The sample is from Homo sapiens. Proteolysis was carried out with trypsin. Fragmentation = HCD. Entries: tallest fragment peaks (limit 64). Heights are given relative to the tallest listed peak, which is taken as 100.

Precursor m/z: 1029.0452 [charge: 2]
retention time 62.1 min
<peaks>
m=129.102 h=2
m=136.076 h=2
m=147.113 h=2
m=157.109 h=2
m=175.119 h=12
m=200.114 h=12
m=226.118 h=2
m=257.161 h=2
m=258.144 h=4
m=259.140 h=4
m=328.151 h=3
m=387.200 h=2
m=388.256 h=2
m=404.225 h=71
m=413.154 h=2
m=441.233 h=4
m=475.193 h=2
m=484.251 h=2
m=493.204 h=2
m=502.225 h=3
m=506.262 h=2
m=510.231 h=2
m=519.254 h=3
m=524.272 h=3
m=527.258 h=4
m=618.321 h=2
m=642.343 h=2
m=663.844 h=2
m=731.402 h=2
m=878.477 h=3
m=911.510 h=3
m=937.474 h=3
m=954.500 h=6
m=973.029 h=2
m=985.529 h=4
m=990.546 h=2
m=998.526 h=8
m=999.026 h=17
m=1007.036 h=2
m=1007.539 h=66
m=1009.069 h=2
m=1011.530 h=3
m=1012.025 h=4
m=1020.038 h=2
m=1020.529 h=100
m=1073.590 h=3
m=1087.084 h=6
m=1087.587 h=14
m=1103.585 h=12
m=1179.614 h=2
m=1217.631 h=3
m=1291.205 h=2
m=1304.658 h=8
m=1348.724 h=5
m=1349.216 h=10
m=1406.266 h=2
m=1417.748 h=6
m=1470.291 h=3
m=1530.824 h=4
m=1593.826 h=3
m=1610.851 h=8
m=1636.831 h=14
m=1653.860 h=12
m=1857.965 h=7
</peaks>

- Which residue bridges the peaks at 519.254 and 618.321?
  That is a gap of 99.067, so it matches valine (V) (residue mass 99.068).

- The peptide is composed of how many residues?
  It contains 18 residues.

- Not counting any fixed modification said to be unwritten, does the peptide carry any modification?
  Yes, the peptide has carbamylation on the N-terminus.

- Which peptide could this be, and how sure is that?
  [Carbamyl]-RPTELLSNPQFIVDGATR
Confidence in the match: 99%

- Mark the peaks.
  y1 (175.119), y4 (404.225), y5 (519.254), y6 (618.321), y7 (731.402), y8 (878.477), y10 (1103.585), y11 (1217.631), y12 (1304.658), y13 (1417.748), y14 (1530.824), y17 (1857.965), b1 (200.114), b4 (527.258), b8 (954.500), b10 (1179.614), b11++ (663.844), b14 (1653.860), y1-H2O (157.109), y2-NH3 (259.140), y4-NH3 (387.200), y5-NH3 (502.225), b4-NH3 (510.231), b8-NH3 (937.474), b14-NH3 (1636.831), parent-H2O++ (1020.038), parent-NH3++ (1020.529), int PQ (226.118), int PTE (328.151), int PTEL (441.233)

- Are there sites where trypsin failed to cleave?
  Zero.

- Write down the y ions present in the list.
  y1, y4, y5, y6, y7, y8, y10, y11, y12, y13, y14 and y17.

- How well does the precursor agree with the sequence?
  Expected m/z 1029.0424; deviation +2.8 ppm.

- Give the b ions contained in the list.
  b1, b4, b8, b10, b11 and b14.